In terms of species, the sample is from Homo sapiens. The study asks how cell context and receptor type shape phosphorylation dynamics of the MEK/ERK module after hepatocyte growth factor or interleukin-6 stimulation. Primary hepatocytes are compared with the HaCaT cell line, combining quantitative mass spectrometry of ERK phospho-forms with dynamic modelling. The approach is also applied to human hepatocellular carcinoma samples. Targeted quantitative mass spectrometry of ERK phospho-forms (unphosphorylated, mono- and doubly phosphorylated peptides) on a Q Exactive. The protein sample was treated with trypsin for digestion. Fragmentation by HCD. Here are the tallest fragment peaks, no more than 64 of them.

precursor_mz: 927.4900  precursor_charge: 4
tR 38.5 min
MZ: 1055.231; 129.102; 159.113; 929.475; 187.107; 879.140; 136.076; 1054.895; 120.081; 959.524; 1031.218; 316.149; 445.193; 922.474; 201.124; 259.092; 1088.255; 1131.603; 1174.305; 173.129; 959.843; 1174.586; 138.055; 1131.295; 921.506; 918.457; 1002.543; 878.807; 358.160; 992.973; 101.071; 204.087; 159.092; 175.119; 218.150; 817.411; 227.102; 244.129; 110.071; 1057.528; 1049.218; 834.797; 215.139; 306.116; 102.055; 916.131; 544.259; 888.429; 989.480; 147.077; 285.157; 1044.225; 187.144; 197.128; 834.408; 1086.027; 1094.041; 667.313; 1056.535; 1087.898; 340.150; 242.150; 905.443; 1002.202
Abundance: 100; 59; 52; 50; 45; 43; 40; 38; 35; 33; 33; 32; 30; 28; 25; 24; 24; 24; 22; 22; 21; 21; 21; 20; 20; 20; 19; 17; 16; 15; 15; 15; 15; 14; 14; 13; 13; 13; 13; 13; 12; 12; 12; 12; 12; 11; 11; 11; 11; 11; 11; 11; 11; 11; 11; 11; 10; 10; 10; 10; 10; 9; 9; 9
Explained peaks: {"y2": 218.150, "y26^3": 878.807, "y27^3": 921.506, "y29^3": 1002.202, "y30^3": 1031.218, "y31^3": 1054.895, "b2": 187.107, "b3": 316.149, "b4": 445.193, "b5": 544.259, "b18^2": 929.475, "y1-18": 129.102, "y2-17": 201.124, "y19-18^2": 959.524, "a2": 159.113, "internal IAG": 242.150, "internal VEE-18": 340.150, "internal VEE": 358.160, "Q immonium": 101.071, "E immonium": 102.055, "F immonium": 120.081, "Y immonium": 136.076, "y26^3 M+1": 879.140, "y29^3 M+1": 1002.543, "y31^3 M+1": 1055.231}
Top hit: SVEEVASEIQPFLRGAGSIAGASASPKEKYSLVEAK as its M+1 isotope, probability 0.90
Mods: none; Monoisotopic mass: 3704.9261 Da; Matched intensity: 57%; Protein's organism: Homo sapiens; Measured neutral mass: 3705.931 Da (M+1 peak)